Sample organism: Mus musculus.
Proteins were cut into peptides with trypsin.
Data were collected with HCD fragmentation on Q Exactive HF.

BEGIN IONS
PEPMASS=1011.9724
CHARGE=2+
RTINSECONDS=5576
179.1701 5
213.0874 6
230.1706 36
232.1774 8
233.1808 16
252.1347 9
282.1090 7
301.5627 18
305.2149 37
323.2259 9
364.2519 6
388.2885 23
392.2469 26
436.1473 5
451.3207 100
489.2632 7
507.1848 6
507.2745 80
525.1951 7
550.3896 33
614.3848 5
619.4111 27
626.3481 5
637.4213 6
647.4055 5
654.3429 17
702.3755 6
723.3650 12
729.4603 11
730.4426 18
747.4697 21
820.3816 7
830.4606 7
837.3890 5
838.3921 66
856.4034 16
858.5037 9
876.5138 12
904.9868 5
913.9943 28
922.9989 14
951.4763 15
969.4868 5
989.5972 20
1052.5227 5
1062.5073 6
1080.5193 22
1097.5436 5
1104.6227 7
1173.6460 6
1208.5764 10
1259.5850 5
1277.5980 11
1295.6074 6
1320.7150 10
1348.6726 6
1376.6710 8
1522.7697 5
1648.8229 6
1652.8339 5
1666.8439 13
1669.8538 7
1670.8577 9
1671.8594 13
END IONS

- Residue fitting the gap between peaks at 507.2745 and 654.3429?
  The gap amounts to 147.0684; the matching residue is phenylalanine (F) at residue mass 147.0684.

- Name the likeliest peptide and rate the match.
  (+304.21)-SDFS(+79.97)DLEQS(+79.97)VK(+304.21)
Certainty: 99%

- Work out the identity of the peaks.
  451.32 (y1), 550.39 (y2), 392.25 (b1), 507.27 (b2), 654.34 (b3), 619.41 (y3-H3PO4), 747.47 (y4-H3PO4), 876.51 (y5-H3PO4), 989.60 (y6-H3PO4), 1104.62 (y7-H3PO4), 489.26 (b2-H2O), 723.37 (b4-H3PO4), 838.39 (b5-H3PO4), 951.48 (b6-H3PO4), 1080.52 (b7-H3PO4), 1208.58 (b8-H3PO4), 364.25 (a1), 626.35 (a3), 305.21 (cleaved tag)

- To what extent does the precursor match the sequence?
  Computed m/z 1011.9695, giving +2.8 ppm error.

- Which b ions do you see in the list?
  b1, b2 and b3.

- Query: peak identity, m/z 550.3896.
  Ion: y2. m/z: 550.3896. Corresponds to the last 2 residues (VK), charge 1+.